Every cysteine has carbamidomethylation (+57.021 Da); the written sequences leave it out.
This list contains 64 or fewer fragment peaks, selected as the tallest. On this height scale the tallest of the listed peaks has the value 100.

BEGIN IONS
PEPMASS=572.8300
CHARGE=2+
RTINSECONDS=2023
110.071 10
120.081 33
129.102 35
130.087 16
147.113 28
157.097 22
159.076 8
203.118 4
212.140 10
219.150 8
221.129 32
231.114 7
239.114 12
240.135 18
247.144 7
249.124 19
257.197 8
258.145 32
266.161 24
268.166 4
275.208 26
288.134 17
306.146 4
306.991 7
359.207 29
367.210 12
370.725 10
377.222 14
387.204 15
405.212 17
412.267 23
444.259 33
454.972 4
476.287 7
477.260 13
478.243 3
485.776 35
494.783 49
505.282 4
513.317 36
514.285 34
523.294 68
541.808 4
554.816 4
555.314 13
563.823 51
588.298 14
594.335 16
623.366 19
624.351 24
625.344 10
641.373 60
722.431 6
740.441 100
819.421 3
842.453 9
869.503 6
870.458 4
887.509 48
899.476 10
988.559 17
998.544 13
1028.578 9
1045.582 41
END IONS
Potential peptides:
* VGTFVQTHKK	0.99
Modified residues: none
Elemental formula: C52H85N15O14
Precursor mass error: +4.7 ppm
Intensity explained: 85%
Cleavages seen: 9 of 9
Protein match: Transcription elongation factor A N-terminal and central domain-containing protein 2 (TCEANC2, Q96MN5)
Residues: 199-208
Species: Homo sapiens
Order not shown by the fragments: none
Peaks accounted for:
740.441 y(6)
523.294 y(9)(2+)
641.373 y(5)
563.823 precursor-H2O(2+)
494.783 y(8)(2+)
887.509 y(7)
1045.582 y(9)
513.317 y(4)
129.102 a(2)
485.776 y(8)-H2O(2+)
514.285 y(9)-H2O(2+)
444.259 y(7)(2+)
120.081 imm. F
221.129 int(TF-CO)
258.145 b(3)
147.113 y(1)
275.208 y(2)
624.351 y(5)-NH3
266.161 int(HK)
412.267 y(3)
157.097 b(2)
623.366 y(5)-H2O
249.124 int(TF)
240.135 b(3)-H2O
988.559 y(8)
405.212 b(4)
288.134 int(GTF-H2O)
130.087 y(1)-NH3
387.204 b(4)-H2O
998.544 b(9)
367.210 int(THK)
239.114 int(TH)
110.071 imm. H
370.725 y(6)(2+)
257.197 y(2)-H2O
159.076 int(GT)
219.150 int(FV-CO)
231.114 int(TF-H2O)
247.144 int(FV)
722.431 y(6)-H2O
869.503 y(7)-H2O
306.146 int(GTF)

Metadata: The sample comes from Homo sapiens. Fragmentation: HCD.